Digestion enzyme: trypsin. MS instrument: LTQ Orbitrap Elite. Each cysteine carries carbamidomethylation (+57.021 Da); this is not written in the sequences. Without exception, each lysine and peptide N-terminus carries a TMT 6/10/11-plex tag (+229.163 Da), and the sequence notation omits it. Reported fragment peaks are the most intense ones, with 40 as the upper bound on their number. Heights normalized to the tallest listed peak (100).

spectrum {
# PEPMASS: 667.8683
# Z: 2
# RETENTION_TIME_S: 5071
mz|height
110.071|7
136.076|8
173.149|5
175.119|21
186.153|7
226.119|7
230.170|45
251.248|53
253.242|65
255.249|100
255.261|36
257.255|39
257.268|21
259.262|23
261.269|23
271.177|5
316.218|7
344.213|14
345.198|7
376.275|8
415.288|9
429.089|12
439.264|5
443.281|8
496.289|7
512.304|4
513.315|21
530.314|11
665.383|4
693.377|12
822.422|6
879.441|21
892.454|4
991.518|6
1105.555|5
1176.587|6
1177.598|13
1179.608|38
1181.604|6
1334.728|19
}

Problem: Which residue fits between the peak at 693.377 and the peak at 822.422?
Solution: The distance between the peaks is 129.045, which fits the residue mass of glutamate (E), 129.043.

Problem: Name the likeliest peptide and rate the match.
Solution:
* NVSYEGPALR: almost certain

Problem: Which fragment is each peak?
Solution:
| m/z | ion |
|---|---|
| 175.12 | y1+ |
| 513.32 | y5+ |
| 892.45 | y8+ |
| 991.52 | y9+ |
| 344.21 | b1+ |
| 443.28 | b2+ |
| 530.31 | b3+ |
| 693.38 | b4+ |
| 822.42 | b5+ |
| 879.44 | b6+ |
| 271.18 | y2-NH3+ |
| 439.26 | y4-NH3+ |
| 496.29 | y5-NH3+ |
| 512.30 | b3-H2O+ |
| 316.22 | a1+ |
| 415.29 | a2+ |
| 665.38 | a4+ |
| 1334.73 | precursor+ |
| 226.12 | internal GPA |
| 136.08 | Y immonium |
| 230.17 | intact tag |

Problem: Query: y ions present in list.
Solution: y1, y5, y8 and y9.

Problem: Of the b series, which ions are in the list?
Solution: b1, b2, b3, b4, b5 and b6.